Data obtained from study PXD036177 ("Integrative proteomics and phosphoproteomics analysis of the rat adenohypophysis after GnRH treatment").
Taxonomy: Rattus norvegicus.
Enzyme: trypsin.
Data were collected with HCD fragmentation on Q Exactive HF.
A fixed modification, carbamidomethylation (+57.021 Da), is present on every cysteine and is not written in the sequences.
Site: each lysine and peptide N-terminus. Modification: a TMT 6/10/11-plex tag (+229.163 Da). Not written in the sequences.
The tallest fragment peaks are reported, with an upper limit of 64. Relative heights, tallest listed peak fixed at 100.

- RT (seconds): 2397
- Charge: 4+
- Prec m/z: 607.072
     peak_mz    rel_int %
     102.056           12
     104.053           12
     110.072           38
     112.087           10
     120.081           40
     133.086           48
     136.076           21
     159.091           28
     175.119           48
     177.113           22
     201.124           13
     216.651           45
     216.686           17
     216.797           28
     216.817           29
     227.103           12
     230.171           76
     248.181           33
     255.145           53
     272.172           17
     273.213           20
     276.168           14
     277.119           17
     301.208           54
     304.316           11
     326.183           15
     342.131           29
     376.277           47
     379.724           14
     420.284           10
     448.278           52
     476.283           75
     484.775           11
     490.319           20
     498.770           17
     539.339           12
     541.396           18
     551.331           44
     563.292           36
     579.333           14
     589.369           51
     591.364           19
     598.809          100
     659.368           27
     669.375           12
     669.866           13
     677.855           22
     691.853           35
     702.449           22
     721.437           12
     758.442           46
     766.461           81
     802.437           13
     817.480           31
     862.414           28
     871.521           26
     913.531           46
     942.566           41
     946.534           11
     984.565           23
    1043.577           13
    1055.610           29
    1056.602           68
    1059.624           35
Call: HVAQHGHEAWPEDLLSLTR
Certainty: confident
Could also be: none
Modifications: only the fixed ones
Elemental formula: C105[13C]4H166N31[15N]O31
Bonds covered: 11 of 18
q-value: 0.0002
Neutral mass: 2424.259 Da
Order not shown by the fragments: H1-H7, S16-L17
Labelled peaks: 175.119 -> y1, 276.168 -> y2, 476.283 -> y4, 589.369 -> y5, 702.449 -> y6, 817.480 -> y7, 946.534 -> y8, 1043.577 -> y9, 498.770 -> b7^2+, 563.292 -> b8^2+, 598.809 -> b9^2+, 691.853 -> b10^2+, 862.414 -> b13^2+, 342.131 -> int. PED, 102.056 -> Imm-E, 110.072 -> Imm-H, 112.087 -> Imm-R-17, 159.091 -> Imm-W, 230.171 -> intact tag
Another precursor seems to contribute: AFPNVIAPR/2 at m/z 607.37, with 272.172 -> y2, 448.278 -> b2, 659.368 -> b4, 758.442 -> b5, 766.461 -> y7, 871.521 -> b6, 913.531 -> y8, 942.566 -> b7